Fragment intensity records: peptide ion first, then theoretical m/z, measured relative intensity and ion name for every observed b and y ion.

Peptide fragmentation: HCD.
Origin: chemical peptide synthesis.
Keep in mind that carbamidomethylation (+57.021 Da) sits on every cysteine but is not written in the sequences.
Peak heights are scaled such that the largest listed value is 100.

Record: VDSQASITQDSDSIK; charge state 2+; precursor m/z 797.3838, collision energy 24
<peaks>
147.113, 8% (y1)
215.103, 14% (b2)
260.197, 2% (y2)
302.135, 5% (b3)
347.229, 6% (y3)
430.193, 12% (b4)
462.256, 4% (y4)
501.230, 27% (b5)
549.288, 8% (y5)
582.791, 1% (y11 2+)
588.262, 7% (b6)
646.820, 6% (y12 2+)
664.315, 17% (y6)
690.336, 18% (y13 2+)
701.346, 9% (b7)
747.850, 2% (y14 2+)
792.373, 20% (y7)
802.394, 3% (b8)
893.421, 100% (y8)
930.453, 2% (b9)
1006.505, 32% (y9)
1045.480, 1% (b10)
1093.537, 81% (y10)
1164.574, 50% (y11)
1292.633, 3% (y12)
1379.665, 5% (y13)
1447.655, 1% (b14)
1494.692, 2% (y14)
</peaks>

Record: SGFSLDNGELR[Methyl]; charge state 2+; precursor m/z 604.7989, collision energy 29
<peaks>
145.061, 5% (b2)
189.135, 11% (y1)
292.129, 21% (b3)
302.219, 14% (y2)
379.161, 12% (b4)
415.722, 2% (y7 2+)
431.261, 1% (y3)
459.238, 2% (y8 2+)
488.283, 19% (y4)
492.245, 2% (b5)
532.772, 7% (y9 2+)
602.326, 34% (y5)
607.272, 1% (b6)
717.353, 100% (y6)
830.437, 51% (y7)
917.469, 86% (y8)
1064.537, 4% (y9)
</peaks>

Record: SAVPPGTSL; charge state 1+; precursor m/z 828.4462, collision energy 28
<peaks>
258.145, 1% (b3)
355.198, 2% (b4)
474.256, 3% (y5)
571.309, 100% (y6)
610.320, 3% (b7)
670.377, 4% (y7)
697.352, 1% (b8)
</peaks>

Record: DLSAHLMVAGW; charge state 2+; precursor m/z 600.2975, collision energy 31
<peaks>
205.097, 88% (y1)
229.118, 9% (b2)
262.119, 100% (y2)
316.150, 2% (b3)
333.156, 14% (y3)
384.689, 2% (b7 2+)
432.224, 3% (y4)
524.246, 29% (b5)
637.330, 59% (b6)
768.371, 62% (b7)
867.439, 48% (b8)
938.476, 31% (b9)
971.477, 7% (y9)
995.498, 22% (b10)
</peaks>

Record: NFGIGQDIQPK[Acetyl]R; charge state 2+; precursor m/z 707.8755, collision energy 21
<peaks>
175.119, 9% (y1)
262.119, 33% (b2)
319.140, 49% (b3)
345.224, 1% (y2)
432.224, 30% (b4)
442.277, 100% (y3)
489.246, 5% (b5)
492.267, 4% (y8 2+)
548.809, 7% (y9 2+)
570.336, 32% (y4)
577.320, 38% (y10 2+)
617.304, 6% (b6)
650.854, 20% (y11 2+)
683.420, 14% (y5)
732.331, 8% (b7)
798.447, 22% (y6)
845.415, 12% (b8)
926.505, 12% (y7)
973.474, 28% (b9)
983.527, 96% (y8)
1096.611, 10% (y9)
1153.632, 30% (y10)
1240.632, 4% (b11)
</peaks>

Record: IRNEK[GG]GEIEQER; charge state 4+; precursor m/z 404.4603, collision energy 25
<peaks>
175.119, 23% (y1)
270.192, 8% (b2)
304.162, 35% (y2)
314.498, 6% (b7 3+)
378.212, 13% (b5 2+)
384.235, 8% (b3)
406.722, 3% (b6 2+)
411.202, 4% (y9 3+)
432.220, 100% (y3)
471.244, 57% (b7 2+)
513.278, 18% (b4)
527.786, 31% (b8 2+)
561.263, 40% (y4)
592.307, 5% (b9 2+)
674.347, 6% (y5)
755.416, 14% (b5)
812.437, 3% (b6)
941.480, 21% (b7)
</peaks>

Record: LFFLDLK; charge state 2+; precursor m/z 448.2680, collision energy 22
<peaks>
147.113, 2% (y1)
260.197, 14% (y2)
261.160, 34% (b2)
318.192, 1% (y5 2+)
375.224, 3% (y3)
391.726, 2% (y6 2+)
408.228, 4% (b3)
488.308, 8% (y4)
635.376, 100% (y5)
782.445, 24% (y6)
</peaks>

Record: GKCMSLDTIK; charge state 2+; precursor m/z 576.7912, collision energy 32
<peaks>
147.113, 39% (y1)
186.124, 69% (b2)
260.197, 11% (y2)
346.154, 25% (b3)
361.245, 23% (y3)
396.673, 1% (b7 2+)
447.196, 3% (b8 2+)
476.271, 14% (y4)
477.195, 6% (b4)
484.233, 7% (y8 2+)
548.280, 9% (y9 2+)
564.227, 2% (b5)
589.356, 9% (y5)
676.388, 41% (y6)
792.338, 6% (b7)
807.428, 48% (y7)
893.386, 7% (b8)
967.459, 100% (y8)
</peaks>